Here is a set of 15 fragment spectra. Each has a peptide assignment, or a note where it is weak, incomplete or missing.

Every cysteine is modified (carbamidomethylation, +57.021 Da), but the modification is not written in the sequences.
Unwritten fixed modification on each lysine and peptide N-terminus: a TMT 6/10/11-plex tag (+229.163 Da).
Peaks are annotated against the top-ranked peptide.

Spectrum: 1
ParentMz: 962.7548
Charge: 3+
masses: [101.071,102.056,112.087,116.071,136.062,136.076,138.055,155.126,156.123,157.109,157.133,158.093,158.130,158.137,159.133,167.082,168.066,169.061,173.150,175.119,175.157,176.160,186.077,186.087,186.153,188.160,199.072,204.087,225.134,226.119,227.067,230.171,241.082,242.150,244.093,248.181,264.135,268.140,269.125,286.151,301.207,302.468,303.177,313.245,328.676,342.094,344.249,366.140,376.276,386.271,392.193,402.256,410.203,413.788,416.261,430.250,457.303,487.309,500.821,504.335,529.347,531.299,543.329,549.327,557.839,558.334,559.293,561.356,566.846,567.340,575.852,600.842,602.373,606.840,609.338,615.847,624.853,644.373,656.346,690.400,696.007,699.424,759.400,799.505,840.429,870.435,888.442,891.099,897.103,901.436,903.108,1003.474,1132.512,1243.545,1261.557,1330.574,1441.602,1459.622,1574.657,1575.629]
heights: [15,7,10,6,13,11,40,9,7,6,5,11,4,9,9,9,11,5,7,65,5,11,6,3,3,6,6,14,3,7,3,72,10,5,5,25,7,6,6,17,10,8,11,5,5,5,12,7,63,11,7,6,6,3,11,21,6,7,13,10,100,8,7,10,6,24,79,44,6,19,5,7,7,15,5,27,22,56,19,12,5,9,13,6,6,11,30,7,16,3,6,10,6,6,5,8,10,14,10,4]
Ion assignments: none made
Putative peptide: no confident match

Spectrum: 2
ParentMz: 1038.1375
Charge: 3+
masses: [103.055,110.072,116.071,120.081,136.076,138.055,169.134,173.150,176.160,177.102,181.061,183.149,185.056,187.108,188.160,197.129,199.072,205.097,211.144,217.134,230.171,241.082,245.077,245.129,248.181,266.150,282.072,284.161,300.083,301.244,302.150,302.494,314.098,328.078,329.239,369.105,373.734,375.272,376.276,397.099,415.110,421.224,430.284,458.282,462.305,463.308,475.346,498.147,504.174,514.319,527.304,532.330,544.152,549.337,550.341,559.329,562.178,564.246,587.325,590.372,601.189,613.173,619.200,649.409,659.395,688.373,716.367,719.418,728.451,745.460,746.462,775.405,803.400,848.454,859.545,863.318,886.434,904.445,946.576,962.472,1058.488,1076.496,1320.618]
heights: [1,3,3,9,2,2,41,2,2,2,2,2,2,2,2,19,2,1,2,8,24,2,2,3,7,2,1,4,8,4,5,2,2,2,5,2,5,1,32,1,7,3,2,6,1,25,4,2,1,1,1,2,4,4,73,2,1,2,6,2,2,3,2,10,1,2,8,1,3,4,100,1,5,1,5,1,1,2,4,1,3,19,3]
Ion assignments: none made
Putative peptide: no confident match

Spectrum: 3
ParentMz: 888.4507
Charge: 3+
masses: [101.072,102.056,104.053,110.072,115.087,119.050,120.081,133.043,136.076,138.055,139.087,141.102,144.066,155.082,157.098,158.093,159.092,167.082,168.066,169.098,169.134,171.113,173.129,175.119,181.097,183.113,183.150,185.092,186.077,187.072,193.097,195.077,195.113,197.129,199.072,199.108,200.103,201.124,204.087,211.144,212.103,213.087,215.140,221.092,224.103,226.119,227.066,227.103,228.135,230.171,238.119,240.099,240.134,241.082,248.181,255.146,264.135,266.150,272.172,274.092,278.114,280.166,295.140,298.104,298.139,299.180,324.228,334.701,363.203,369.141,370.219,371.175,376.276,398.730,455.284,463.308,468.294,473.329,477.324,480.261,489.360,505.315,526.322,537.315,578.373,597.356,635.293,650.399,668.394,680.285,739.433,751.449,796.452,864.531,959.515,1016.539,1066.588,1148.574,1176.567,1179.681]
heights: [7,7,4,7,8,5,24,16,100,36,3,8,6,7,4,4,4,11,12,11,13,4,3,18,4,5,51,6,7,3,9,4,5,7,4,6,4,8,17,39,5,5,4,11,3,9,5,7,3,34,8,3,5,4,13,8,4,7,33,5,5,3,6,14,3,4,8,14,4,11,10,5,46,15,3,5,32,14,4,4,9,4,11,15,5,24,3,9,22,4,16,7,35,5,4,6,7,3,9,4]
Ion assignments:
175.12 y1
272.17 y2
468.29 y4
635.29 y5
455.28 b3
526.32 b4
597.36 b5
668.39 b6
739.43 b7
796.45 b8
959.52 b9
1016.54 b10
1176.57 b11
158.09 y1-NH3
255.15 y2-NH3
537.32 y5-H3PO4
751.45 y7-H3PO4
864.53 y8-H3PO4
1066.59 y10-H3PO4
1179.68 y11-H3PO4
1148.57 a11
200.10 internal-AAG
240.13 internal-PAA
278.11 internal-GYG
324.23 internal-PLL
371.18 internal-CPL
133.04 imm(C(cam))
136.08 imm(Y)
230.17 tag ion
Putative peptide: GPAAAAAGYGCPLLSDLTLS(+79.97)PVPR (almost certain)

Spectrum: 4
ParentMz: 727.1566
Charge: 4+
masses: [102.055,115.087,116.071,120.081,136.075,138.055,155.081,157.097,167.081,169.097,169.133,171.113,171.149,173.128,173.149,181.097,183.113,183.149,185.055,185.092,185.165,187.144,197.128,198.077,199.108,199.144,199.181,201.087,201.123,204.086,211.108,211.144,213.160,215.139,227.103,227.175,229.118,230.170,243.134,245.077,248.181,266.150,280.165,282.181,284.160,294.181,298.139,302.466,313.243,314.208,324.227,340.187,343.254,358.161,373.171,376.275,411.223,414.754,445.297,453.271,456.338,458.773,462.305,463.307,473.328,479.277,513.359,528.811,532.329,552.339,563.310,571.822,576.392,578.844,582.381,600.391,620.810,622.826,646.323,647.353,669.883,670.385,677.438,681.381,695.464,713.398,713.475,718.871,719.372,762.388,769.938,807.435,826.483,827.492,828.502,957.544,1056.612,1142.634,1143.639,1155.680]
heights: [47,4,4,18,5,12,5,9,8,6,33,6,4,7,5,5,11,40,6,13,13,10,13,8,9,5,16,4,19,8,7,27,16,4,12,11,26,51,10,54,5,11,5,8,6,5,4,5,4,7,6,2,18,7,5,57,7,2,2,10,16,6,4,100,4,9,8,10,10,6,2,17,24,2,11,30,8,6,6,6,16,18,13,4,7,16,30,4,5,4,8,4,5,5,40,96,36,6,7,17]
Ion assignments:
376.28 y1
463.31 y2
373.17 y4++
620.81 y8++
718.87 y10++
762.39 y11++
343.25 b1
456.34 b2
513.36 b3
600.39 b4
713.48 b5
828.50 b6
957.54 b7
1056.61 b8
1155.68 b9
445.30 y2-H2O
532.33 y3-H3PO4
647.35 y4-H3PO4
458.77 y6-H3PO4++
1142.63 y8-H3PO4
571.82 y8-H3PO4++
669.88 y10-H3PO4++
713.40 y11-H3PO4++
769.94 y12-H3PO4++
826.48 y13-H3PO4++
582.38 b4-H2O
695.46 b5-H2O
157.10 internal-SP-CO
167.08 internal-SP-H2O
169.13 internal-PV-CO
171.11 internal-LG
171.15 internal-VV-CO
173.13 internal-SL-CO
183.11 internal-SL-H2O
185.09 internal-SP
185.17 internal-VL-CO
197.13 internal-PV
199.11 internal-PE-CO
199.14 internal-VV
199.18 internal-LL-CO
201.12 internal-SL
213.16 internal-VL
215.14 internal-EL-CO
227.10 internal-PE
227.18 internal-LL
229.12 internal-LD
243.13 internal-EL
245.08 internal-DE
266.15 internal-SPV-H2O
284.16 internal-SPV
294.18 internal-PVP
314.21 internal-LLS
340.19 internal-PEL
358.16 internal-LDE
102.06 imm(E)
230.17 tag ion
670.39 y10-H3PO4++ 13C
719.37 y10++ 13C
1143.64 y8-H3PO4 13C
Putative peptide: LLGSLDEVVLLSPVPELRDS(+79.97)SK as its M+1 isotope (almost certain)

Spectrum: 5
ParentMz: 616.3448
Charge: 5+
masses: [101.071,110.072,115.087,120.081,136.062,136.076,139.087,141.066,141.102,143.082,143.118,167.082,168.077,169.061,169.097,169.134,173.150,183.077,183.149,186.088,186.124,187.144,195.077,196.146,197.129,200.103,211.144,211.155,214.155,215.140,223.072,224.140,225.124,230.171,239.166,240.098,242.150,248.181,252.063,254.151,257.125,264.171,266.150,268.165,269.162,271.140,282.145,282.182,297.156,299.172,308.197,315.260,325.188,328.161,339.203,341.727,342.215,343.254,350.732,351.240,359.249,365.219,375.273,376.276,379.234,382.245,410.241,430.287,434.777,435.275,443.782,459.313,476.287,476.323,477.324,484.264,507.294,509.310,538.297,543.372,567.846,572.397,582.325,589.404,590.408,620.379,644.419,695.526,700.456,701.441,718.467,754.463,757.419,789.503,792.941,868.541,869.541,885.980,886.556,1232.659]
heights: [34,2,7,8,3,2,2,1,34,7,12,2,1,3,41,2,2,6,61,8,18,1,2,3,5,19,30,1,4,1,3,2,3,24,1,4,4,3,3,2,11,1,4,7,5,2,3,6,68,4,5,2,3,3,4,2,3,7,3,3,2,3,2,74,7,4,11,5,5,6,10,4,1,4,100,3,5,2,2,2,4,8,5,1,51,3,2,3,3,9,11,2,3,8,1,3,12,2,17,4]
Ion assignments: none made
Putative peptide: no reliable match

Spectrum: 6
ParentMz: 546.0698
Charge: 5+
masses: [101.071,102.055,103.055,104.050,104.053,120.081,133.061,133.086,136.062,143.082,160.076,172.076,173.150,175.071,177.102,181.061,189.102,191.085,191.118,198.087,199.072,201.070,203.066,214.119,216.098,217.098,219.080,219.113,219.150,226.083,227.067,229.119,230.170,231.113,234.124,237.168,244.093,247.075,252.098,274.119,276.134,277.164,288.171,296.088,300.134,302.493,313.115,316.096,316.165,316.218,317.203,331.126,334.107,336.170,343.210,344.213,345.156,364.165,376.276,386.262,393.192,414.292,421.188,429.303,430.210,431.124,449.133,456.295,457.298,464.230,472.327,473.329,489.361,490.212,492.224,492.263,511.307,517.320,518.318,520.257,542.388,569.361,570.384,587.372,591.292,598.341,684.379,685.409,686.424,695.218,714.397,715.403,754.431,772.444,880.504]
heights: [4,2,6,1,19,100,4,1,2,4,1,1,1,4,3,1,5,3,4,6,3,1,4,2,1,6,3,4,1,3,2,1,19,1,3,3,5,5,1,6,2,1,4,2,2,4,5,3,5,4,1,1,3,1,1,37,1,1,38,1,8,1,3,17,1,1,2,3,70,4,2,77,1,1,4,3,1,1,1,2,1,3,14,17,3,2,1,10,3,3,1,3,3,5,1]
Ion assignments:
376.28 y1
473.33 y2
237.17 y2++
587.37 y3
598.34 y9++
344.21 b1
457.30 b2
570.38 b3
685.41 b4
772.44 b5
569.36 y3-H2O
754.43 b5-H2O
316.22 a1
429.30 a2
542.39 a3
175.07 internal-DS-CO
191.09 internal-SM-CO
191.12 internal-AF-CO
201.07 internal-SM-H2O
203.07 internal-DS
214.12 internal-VN
216.10 internal-DQ-CO
219.08 internal-SM
219.11 internal-AF
229.12 internal-ID
244.09 internal-DQ
247.08 internal-MD
276.13 internal-FAG
316.10 internal-DSM-H2O
334.11 internal-DSM
449.13 internal-DSMD
101.07 imm(Q)
104.05 imm(M)
120.08 imm(F)
230.17 tag ion
Putative peptide: NLIDSMDQS(+79.97)AFAGFSFVNPK (about even); alternatively NLIDSMDQSAFAGFS(+79.97)FVNPK (less likely); alternatively NLIDS(+79.97)MDQSAFAGFSFVNPK (less likely)
These differ only in where the modification sits.

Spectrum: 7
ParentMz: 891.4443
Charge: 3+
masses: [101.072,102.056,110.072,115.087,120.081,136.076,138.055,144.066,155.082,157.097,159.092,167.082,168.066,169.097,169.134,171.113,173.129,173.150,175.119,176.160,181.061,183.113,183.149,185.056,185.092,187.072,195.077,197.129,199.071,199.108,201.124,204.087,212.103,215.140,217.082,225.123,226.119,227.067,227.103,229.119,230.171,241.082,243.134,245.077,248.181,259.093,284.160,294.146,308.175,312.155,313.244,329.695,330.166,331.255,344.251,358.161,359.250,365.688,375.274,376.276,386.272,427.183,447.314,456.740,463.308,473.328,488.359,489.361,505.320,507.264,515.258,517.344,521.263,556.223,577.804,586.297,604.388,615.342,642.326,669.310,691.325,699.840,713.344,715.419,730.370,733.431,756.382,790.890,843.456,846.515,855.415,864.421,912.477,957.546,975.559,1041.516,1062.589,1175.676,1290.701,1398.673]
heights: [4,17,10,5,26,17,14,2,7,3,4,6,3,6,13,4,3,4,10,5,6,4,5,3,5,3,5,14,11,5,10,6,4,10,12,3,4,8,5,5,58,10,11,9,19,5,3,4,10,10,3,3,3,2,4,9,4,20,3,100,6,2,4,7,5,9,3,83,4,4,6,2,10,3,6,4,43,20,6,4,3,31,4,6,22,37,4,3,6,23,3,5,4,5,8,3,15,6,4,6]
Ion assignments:
376.28 y1
489.36 y2
604.39 y3
733.43 y4
846.52 y5
975.56 y6
1062.59 y7
1175.68 y8
1290.70 y9
386.27 b1
615.34 b3
308.18 b3++
730.37 b4
365.69 b4++
843.46 b5
359.25 y1-NH3
715.42 y4-H2O
957.55 y6-H2O
713.34 b4-NH3
912.48 b6-H3PO4
456.74 b6-H3PO4++
1041.52 b7-H3PO4
521.26 b7-H3PO4++
577.80 b8-H3PO4++
642.33 b9-H3PO4++
1398.67 b10-H3PO4
699.84 b10-H3PO4++
756.38 b11-H3PO4++
864.42 b13-H3PO4++
173.13 internal-LS-CO
183.11 internal-LS-H2O
199.07 internal-SE-H2O
201.12 internal-LS
215.14 internal-EL-CO
217.08 internal-SE
225.12 internal-EL-H2O
227.07 internal-ED-H2O
229.12 internal-DI
243.13 internal-EL
245.08 internal-ED
312.16 internal-LSE-H2O
330.17 internal-LSE
358.16 internal-LED
102.06 imm(E)
230.17 tag ion
Putative peptide: RNDDIS(+79.97)ELEDLSELEDLK as its M+1 isotope (almost certain)

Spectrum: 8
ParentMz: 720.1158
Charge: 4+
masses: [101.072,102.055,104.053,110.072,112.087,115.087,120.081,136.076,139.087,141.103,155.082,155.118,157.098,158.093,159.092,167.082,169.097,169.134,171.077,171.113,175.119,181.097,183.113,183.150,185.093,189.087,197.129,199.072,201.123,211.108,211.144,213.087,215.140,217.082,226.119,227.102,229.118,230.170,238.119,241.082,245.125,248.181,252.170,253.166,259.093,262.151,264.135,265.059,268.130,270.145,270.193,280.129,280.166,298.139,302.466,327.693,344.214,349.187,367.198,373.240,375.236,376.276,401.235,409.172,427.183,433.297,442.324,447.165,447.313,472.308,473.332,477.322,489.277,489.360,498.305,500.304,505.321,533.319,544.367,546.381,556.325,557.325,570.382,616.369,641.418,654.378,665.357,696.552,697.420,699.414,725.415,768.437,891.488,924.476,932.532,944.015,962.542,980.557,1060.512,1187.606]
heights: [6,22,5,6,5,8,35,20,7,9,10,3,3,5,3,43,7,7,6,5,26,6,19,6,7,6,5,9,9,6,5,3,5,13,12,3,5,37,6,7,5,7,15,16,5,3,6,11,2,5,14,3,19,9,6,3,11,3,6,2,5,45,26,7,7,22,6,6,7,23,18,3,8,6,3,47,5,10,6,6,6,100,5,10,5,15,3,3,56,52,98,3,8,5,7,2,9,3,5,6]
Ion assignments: none made
Putative peptide: no peptide assigned

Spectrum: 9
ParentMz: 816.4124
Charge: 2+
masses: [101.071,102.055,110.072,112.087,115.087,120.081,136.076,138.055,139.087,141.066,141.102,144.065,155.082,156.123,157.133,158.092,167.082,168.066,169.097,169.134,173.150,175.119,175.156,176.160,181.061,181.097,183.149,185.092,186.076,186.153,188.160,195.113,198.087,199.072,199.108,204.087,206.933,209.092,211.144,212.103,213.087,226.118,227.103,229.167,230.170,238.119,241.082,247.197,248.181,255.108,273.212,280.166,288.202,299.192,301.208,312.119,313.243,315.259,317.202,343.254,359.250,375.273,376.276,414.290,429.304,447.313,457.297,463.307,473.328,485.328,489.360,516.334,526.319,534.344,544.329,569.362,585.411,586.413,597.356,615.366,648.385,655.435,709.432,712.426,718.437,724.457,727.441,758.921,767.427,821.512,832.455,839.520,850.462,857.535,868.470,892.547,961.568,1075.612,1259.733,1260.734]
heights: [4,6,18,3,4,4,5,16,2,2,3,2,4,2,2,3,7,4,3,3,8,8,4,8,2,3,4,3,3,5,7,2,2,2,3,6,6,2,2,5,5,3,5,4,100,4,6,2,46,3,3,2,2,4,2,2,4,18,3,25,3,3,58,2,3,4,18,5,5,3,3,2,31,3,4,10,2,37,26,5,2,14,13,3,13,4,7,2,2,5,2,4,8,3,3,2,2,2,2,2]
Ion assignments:
376.28 y1
489.36 y2
586.41 y3
343.25 b1
457.30 b2
544.33 b3
615.37 b4
359.25 y1-NH3
655.44 y4-H3PO4
526.32 b3-H2O
597.36 b4-H2O
315.26 a1
429.30 a2
516.33 a3
767.43 precursor-H3PO4++
230.17 tag ion
Putative peptide: INSAPS(+79.97)S(+79.97)PIK (more likely than not); alternatively INS(+79.97)APSS(+79.97)PIK (less likely)
These differ only in where the modification sits.

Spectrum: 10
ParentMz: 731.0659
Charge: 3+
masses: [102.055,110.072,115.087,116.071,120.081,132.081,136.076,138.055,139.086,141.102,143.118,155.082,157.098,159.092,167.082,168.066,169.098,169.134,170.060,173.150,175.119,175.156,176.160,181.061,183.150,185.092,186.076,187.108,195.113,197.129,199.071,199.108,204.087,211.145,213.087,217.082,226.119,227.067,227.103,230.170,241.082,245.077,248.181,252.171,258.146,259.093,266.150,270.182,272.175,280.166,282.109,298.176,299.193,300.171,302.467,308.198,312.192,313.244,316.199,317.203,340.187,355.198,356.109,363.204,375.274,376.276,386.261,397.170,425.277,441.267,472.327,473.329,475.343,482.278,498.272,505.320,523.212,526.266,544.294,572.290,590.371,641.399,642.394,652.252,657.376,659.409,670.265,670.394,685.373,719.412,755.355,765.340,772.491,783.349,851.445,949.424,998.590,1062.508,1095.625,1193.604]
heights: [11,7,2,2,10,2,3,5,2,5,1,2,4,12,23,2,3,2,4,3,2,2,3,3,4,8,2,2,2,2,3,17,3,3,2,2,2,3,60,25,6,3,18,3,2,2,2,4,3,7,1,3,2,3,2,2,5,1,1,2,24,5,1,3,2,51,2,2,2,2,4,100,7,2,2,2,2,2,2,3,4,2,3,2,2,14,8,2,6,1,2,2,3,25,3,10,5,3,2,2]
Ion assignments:
376.28 y1
473.33 y2
659.41 y3
772.49 y4
998.59 y6
317.20 b1
670.27 b4
783.35 b5
1193.60 b9
641.40 y3-H2O
523.21 b3-H2O
572.29 b4-H3PO4
652.25 b4-H2O
685.37 b5-H3PO4
765.34 b5-H2O
949.42 b7-H2O
1062.51 b8-H2O
1095.63 b9-H3PO4
755.36 a5
280.17 internal-LPS-H2O
298.18 internal-LPS
340.19 internal-ELP
526.27 internal-PEIW
102.06 imm(E)
159.09 imm(W)
230.17 tag ion
Putative peptide: SGS(+79.97)ELPSILPEIWPK (more likely than not); alternatively S(+79.97)GSELPSILPEIWPK (less likely)
These differ only in where the modification sits.

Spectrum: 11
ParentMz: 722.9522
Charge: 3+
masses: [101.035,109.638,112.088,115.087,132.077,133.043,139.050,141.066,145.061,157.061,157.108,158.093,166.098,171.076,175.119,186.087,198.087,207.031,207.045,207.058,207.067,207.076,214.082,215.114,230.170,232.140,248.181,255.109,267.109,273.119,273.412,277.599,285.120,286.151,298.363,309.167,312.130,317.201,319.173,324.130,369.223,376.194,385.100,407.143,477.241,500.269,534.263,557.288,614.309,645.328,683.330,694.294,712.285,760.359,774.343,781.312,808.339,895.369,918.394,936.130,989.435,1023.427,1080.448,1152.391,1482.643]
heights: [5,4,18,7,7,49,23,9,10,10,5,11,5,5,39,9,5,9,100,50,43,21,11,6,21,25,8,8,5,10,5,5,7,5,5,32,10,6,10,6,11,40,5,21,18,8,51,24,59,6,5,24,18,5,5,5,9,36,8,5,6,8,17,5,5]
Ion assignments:
175.12 y1
232.14 y2
319.17 y3
376.19 y4
477.24 y5
534.26 y6
694.29 y7
808.34 y8
895.37 y9
1023.43 y11
1080.45 y12
317.20 b1
712.29 b6
157.11 y1-H2O
158.09 y1-NH3
215.11 y2-NH3
500.27 b4-H3PO4
557.29 b5-H3PO4
614.31 b6-H3PO4
774.34 b7-H3PO4
918.39 b9-H3PO4
989.44 b10-H3PO4
145.06 internal-SG
186.09 internal-GAG
255.11 internal-ASN-H2O
273.12 internal-ASN
112.09 imm(R-NH3)
133.04 imm(C(cam))
230.17 tag ion
Putative peptide: SGGS(+79.97)GGCSGAGGASNCGTGSGR (highly likely)

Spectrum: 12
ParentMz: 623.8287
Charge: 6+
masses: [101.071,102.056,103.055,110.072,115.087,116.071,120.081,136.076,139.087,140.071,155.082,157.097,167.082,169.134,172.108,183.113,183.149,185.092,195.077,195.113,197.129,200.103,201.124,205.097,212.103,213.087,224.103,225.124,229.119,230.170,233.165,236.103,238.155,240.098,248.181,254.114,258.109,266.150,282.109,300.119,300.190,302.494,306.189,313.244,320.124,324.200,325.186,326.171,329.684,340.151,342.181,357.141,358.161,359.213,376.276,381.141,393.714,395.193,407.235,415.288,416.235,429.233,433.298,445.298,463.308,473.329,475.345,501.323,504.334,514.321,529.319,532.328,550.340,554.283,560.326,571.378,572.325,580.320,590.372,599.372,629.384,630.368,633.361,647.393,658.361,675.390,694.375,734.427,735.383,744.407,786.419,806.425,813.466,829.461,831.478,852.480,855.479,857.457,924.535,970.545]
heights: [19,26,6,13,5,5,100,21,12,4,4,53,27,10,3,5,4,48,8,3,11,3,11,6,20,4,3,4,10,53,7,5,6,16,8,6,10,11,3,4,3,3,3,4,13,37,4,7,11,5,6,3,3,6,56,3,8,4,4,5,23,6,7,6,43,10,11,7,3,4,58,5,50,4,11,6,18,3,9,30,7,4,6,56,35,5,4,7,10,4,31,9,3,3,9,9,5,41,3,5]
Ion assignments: none made
Putative peptide: unknown

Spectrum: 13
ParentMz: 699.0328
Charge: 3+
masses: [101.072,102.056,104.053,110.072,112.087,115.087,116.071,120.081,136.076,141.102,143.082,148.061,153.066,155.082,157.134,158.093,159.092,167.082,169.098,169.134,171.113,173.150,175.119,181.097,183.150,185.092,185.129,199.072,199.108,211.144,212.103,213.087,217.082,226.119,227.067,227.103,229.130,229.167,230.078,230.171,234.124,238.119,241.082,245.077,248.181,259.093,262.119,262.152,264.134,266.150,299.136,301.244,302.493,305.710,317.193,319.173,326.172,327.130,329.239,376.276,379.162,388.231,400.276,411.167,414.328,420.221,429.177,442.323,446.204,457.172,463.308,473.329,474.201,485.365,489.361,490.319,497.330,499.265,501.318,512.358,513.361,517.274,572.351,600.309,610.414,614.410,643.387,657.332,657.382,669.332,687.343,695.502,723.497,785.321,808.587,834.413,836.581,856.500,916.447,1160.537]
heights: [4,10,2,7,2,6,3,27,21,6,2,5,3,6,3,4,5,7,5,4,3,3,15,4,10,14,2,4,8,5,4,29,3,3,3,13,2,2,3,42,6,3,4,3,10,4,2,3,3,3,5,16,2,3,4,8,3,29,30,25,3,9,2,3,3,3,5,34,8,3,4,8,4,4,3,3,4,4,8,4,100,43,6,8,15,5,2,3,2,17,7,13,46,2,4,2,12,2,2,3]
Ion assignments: none made
Putative peptide: unknown

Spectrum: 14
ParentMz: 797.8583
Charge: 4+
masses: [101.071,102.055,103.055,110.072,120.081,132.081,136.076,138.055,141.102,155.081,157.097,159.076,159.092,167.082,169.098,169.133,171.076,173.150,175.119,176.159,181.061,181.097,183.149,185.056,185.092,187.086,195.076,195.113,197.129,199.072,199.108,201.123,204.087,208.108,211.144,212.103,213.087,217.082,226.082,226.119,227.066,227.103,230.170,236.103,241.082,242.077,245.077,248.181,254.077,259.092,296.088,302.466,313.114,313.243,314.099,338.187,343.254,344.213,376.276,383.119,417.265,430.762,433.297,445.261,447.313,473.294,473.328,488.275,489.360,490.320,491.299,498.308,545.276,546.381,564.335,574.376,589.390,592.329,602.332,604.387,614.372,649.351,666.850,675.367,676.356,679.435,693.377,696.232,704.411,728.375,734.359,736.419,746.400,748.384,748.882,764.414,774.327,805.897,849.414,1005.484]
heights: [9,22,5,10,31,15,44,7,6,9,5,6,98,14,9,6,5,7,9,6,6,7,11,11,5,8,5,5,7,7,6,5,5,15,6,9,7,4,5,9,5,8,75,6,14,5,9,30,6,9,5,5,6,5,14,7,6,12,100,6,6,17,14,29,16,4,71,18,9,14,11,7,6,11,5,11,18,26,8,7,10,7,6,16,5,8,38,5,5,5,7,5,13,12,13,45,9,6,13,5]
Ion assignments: none made
Putative peptide: unidentified

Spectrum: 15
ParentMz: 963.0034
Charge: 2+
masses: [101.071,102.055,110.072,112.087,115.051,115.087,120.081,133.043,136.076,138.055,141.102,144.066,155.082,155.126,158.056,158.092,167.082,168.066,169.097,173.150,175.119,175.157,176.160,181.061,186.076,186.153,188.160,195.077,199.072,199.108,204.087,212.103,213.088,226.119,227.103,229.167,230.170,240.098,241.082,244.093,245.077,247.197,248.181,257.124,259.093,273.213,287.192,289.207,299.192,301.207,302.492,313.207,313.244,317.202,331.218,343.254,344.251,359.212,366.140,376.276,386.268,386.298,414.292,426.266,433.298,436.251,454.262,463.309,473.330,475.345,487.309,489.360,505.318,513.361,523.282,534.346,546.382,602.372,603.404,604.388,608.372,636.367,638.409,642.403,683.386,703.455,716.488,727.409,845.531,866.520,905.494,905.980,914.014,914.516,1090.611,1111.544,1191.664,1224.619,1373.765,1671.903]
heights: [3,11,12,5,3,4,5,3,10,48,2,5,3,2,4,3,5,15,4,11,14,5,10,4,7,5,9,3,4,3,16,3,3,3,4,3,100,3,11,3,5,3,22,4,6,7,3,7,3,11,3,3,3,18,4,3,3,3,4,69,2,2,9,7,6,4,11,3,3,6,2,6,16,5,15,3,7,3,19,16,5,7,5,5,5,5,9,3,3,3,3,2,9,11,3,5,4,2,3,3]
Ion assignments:
376.28 y1
489.36 y2
546.38 y3
603.40 y4
716.49 y5
845.53 y6
1090.61 y8
1191.66 y9
317.20 b1
454.26 b2
1373.77 y11-H3PO4
436.25 b2-H2O
523.28 b3-H3PO4
636.37 b4-H3PO4
1111.54 b8-H3PO4
1224.62 b9-H3PO4
289.21 a1
426.27 a2
914.01 precursor-H3PO4++
102.06 imm(E)
110.07 imm(H)
230.17 tag ion
914.52 precursor-H3PO4++ 13C
Putative peptide: SHS(+79.97)ITNMEIGGLK (almost certain)

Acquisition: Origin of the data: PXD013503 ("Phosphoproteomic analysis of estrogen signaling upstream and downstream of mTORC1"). The biological material was derived from Homo sapiens. Analysis was carried out on Q Exactive.